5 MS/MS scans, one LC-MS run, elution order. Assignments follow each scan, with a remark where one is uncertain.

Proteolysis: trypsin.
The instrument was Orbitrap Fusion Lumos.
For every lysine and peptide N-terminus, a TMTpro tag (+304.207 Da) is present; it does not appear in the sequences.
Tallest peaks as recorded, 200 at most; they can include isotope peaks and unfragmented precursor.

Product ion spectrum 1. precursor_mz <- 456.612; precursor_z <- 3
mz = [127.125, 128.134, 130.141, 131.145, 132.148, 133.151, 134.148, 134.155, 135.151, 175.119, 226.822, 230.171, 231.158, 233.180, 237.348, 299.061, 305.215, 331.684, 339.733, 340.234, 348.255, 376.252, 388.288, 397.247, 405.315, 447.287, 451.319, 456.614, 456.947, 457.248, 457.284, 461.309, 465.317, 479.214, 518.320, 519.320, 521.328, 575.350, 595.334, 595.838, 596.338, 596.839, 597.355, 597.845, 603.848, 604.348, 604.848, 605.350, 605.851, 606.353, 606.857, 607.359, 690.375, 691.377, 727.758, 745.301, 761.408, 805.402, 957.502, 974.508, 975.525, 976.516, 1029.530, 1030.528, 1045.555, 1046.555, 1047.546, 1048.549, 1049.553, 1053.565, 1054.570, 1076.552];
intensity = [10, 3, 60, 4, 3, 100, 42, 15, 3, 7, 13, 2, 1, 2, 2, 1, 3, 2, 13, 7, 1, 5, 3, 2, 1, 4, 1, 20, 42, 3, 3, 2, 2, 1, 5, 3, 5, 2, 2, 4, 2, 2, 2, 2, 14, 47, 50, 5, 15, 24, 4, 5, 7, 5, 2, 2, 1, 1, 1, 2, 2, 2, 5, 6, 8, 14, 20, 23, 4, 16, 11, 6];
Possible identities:
- AAQDAKR 90%
Theoretical neutral mass: 1366.8178 Da; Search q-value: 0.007
Annotated peaks: 175.119: y1, 339.733: y3^2+, 397.247: y4^2+, 376.252: b1, 447.287: b2, 575.350: b3, 690.375: b4, 761.408: b5, 597.355: b6^2+, 348.255: a1, 456.614: precursor^3+, 305.215: cleaved tag, 127.125: tag reporter, 128.134: tag reporter, 130.141: tag reporter, 131.145: tag reporter, 132.148: tag reporter, 133.151: tag reporter, 134.148: tag reporter, 134.155: tag reporter, 135.151: tag reporter, 340.234: y3^2+ M+1, 691.377: b4 M+1

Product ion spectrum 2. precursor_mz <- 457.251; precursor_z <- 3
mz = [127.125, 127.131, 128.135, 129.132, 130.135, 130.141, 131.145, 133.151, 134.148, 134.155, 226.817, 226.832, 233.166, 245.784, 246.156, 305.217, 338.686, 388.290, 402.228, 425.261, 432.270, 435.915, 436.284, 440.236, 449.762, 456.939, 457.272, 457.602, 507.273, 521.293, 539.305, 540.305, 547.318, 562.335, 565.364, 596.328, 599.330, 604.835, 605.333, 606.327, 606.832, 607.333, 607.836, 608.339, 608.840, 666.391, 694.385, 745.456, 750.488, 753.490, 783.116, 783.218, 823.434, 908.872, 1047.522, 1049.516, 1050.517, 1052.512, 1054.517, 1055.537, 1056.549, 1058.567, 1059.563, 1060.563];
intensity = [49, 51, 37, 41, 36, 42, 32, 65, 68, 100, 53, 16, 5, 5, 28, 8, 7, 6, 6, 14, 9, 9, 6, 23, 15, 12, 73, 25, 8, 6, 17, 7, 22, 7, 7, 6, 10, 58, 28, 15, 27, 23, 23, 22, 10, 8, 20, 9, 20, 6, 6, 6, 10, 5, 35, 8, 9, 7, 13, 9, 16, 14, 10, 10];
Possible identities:
- GGQFHVGAHR 75%
- anything else 25%
Annotated peaks: 440.236: y4, 539.305: y5, 338.686: y6^2+, 823.434: y7, 547.318: b3, 694.385: b4, 1058.567: b8, 666.391: a4, 305.217: cleaved tag, 127.125: tag reporter, 127.131: tag reporter, 128.135: tag reporter, 129.132: tag reporter, 130.135: tag reporter, 130.141: tag reporter, 131.145: tag reporter, 133.151: tag reporter, 134.148: tag reporter, 134.155: tag reporter, 540.305: y5 M+1, 1059.563: b8 M+1, 1060.563: b8 M+2

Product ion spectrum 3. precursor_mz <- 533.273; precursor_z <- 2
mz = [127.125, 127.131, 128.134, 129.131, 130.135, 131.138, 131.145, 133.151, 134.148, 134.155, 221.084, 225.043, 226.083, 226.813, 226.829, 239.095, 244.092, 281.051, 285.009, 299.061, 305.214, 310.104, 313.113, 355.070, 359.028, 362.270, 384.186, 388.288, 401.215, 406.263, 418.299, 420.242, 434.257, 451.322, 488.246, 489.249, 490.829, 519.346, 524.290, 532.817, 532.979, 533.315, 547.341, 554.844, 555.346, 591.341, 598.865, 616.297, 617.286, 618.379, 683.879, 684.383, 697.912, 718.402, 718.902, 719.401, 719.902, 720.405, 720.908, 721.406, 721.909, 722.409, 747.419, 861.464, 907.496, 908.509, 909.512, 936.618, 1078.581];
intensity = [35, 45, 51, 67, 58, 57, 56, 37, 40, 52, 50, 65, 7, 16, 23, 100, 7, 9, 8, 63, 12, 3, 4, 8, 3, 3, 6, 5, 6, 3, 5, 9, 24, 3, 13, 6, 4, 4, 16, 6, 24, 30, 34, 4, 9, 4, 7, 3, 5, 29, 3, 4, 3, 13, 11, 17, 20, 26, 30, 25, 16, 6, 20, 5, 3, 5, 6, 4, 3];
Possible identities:
- ELAENEG 55%
- anything else 45%
Annotated peaks: 434.257: b1, 547.341: b2, 618.379: b3, 747.419: b4, 861.464: b5, 406.263: a1, 519.346: a2, 305.214: cleaved tag, 127.125: tag reporter, 127.131: tag reporter, 128.134: tag reporter, 129.131: tag reporter, 130.135: tag reporter, 131.138: tag reporter, 131.145: tag reporter, 133.151: tag reporter, 134.148: tag reporter, 134.155: tag reporter

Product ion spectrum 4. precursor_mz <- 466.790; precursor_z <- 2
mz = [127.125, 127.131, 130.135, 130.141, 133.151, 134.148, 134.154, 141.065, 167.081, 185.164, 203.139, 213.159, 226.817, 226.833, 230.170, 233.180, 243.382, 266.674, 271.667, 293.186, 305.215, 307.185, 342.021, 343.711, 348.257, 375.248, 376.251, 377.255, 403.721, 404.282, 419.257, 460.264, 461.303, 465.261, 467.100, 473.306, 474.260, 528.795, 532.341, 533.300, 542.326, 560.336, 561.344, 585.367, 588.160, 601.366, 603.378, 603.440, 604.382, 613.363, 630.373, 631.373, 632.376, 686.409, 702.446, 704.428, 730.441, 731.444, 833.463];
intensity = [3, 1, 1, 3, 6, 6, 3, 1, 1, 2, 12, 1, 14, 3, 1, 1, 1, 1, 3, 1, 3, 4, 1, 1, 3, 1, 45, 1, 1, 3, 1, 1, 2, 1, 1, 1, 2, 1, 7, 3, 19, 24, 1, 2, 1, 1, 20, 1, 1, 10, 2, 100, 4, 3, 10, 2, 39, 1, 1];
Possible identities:
- APSAVLA 35%
- anything else 65%
Annotated peaks: 203.139: y2, 376.251: b1, 473.306: b2, 560.336: b3, 631.373: b4, 730.441: b5, 542.326: b3-H2O, 613.363: b4-H2O, 348.257: a1, 532.341: a3, 603.378: a4, 702.446: a5, 185.164: int(VL-CO), 213.159: int(VL), 305.215: cleaved tag, 127.125: tag reporter, 127.131: tag reporter, 130.135: tag reporter, 130.141: tag reporter, 133.151: tag reporter, 134.148: tag reporter, 134.154: tag reporter, 377.255: b1 M+1, 561.344: b3 M+1, 604.382: a4 M+1, 632.376: b4 M+1, 731.444: b5 M+1

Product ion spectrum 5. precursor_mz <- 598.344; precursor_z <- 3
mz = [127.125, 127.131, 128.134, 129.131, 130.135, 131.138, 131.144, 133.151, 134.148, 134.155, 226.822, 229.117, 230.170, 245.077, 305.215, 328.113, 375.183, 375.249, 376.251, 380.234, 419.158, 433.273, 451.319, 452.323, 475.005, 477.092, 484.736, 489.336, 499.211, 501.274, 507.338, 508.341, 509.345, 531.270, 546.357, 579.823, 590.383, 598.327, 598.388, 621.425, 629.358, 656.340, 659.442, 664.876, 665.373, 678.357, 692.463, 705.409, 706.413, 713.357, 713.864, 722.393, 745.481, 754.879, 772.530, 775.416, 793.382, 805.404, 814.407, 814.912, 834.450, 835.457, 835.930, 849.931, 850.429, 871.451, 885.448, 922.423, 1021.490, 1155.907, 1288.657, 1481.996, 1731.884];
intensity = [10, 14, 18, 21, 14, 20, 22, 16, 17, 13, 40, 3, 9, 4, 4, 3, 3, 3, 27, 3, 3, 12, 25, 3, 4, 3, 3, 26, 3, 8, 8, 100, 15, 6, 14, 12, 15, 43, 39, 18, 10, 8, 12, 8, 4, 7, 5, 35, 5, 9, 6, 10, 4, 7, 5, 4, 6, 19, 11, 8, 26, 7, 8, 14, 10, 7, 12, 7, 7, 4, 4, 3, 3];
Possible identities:
- QILIVEDEQVFR 90%
Theoretical neutral mass: 1792.0055 Da; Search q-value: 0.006
Annotated peaks: 678.357: y5, 793.382: y6, 922.423: y7, 1021.490: y8, 433.273: b1, 546.357: b2, 659.442: b3, 772.530: b4, 305.215: cleaved tag, 127.125: tag reporter, 127.131: tag reporter, 128.134: tag reporter, 129.131: tag reporter, 130.135: tag reporter, 131.138: tag reporter, 131.144: tag reporter, 133.151: tag reporter, 134.148: tag reporter, 134.155: tag reporter